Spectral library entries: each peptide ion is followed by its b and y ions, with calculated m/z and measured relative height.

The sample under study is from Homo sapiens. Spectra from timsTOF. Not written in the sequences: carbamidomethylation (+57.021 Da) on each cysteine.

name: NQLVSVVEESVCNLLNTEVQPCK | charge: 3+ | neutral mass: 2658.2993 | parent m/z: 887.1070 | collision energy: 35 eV
peak_mz, Rel. Int., assignment
404.196, 246, y3+
455.261, 1000, b4+
631.323, 721, y5+
740.430, 541, b7+
760.366, 459, y6+
861.413, 754, y7+
869.473, 754, b8+
975.456, 475, y8+
998.515, 295, b9+
1088.541, 508, y9+
1315.667, 639, y11+
1475.698, 271, y12+
//

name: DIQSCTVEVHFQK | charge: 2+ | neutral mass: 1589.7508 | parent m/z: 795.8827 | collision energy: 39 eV
peak_mz, Rel. Int., assignment
229.118, 646, b2+
357.177, 1000, b3+
422.240, 724, y3+
444.209, 828, b4+
559.299, 396, y4+
604.240, 371, b5+
658.367, 741, y5+
705.287, 405, b6+
787.410, 328, y6+
804.356, 793, b7+
886.478, 741, y7+
933.398, 440, b8+
987.526, 526, y8+
1147.556, 250, y9+
1169.526, 414, b10+
1234.589, 750, y10+
//

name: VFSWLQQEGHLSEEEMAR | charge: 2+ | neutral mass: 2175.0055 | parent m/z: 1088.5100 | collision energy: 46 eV
peak_mz, Rel. Int., assignment
377.197, 693, y3+
506.239, 443, y4+
761.398, 352, b6+
764.324, 330, y6+
851.356, 466, y7+
889.457, 489, b7+
1101.499, 1000, y9+
1158.521, 398, y10+
//

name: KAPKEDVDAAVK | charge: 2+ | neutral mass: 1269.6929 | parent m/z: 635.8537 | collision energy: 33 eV
peak_mz, Rel. Int., assignment
388.255, 324, y4+
425.287, 454, b4+
503.282, 372, y5+
554.330, 266, b5+
602.351, 416, y6+
669.357, 435, b6+
717.378, 232, y7+
846.420, 435, y8+
883.452, 556, b8+
954.489, 140, b9+
974.515, 464, y9+
1025.526, 150, b10+
1071.568, 1000, y10+
1124.595, 285, b11+
1142.605, 802, y11+
//

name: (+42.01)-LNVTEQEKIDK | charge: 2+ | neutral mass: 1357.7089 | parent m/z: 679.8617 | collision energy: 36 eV
peak_mz, Rel. Int., assignment
270.145, 985, b2+
369.213, 493, b3+
375.224, 1000, y3+
503.319, 652, y4+
760.420, 348, y6+
856.405, 515, b7+
889.463, 290, y7+
990.510, 326, y8+
1089.579, 515, y9+
1203.622, 290, y10+
//

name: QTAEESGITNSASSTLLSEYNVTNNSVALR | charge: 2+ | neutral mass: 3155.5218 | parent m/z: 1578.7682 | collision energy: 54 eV
peak_mz, Rel. Int., assignment
359.240, 1000, y3+
545.341, 369, y5+
559.236, 431, b5+
659.383, 500, y6+
874.474, 408, y8+
1379.691, 331, y12+
1579.807, 400, y14+
//

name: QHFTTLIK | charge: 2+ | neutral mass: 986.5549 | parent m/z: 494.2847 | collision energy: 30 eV
peak_mz, Rel. Int., assignment
260.197, 402, y2+
266.125, 360, b2+
373.281, 219, y3+
413.193, 253, b3+
474.329, 299, y4+
514.241, 305, b4+
575.376, 921, y5+
615.289, 229, b5+
722.445, 1000, y6+
728.373, 247, b6+
841.457, 216, b7+
859.504, 305, y7+
//

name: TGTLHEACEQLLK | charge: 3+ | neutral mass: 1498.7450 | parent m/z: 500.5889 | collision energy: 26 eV
peak_mz, Rel. Int., assignment
260.197, 548, y2+
373.281, 462, y3+
500.214, 432, b9++
501.340, 286, y4+
510.267, 302, b5+
564.243, 307, b10++
564.279, 603, y9++
620.821, 377, y10++
630.382, 608, y5+
671.345, 1000, y11++
677.327, 568, b12++
699.856, 598, y12++
710.347, 241, b7+
790.413, 307, y6+
861.450, 161, y7+
990.492, 201, y8+
999.420, 256, b9+
1127.479, 236, b10+
1127.551, 191, y9+
1240.563, 176, b11+
//

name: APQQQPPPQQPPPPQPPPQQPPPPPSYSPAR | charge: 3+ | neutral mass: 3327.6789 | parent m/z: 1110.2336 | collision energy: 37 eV
peak_mz, Rel. Int., assignment
553.273, 1000, b5+
583.304, 476, y11++
647.333, 442, y12++
759.889, 395, y14++
777.389, 253, y7+
844.431, 180, b8+
856.941, 382, y16++
874.442, 258, y8+
969.497, 361, y18++
972.490, 292, b9+
1018.023, 425, y19++
1066.550, 305, y20++
1068.547, 159, y10+
1100.548, 361, b10+
1115.076, 815, y21++
1165.600, 485, y11+
1179.105, 283, y22++
1294.654, 249, b12+
1388.714, 356, y26++
1616.818, 271, b15+
//

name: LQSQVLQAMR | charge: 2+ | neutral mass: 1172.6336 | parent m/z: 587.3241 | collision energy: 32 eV
peak_mz, Rel. Int., assignment
242.150, 659, b2+
306.159, 460, y2+
329.182, 369, b3+
377.197, 244, y3+
505.255, 398, y4+
556.309, 273, b5+
618.339, 727, y5+
717.408, 1000, y6+
845.466, 773, y7+
932.498, 903, y8+
1060.557, 199, y9+
//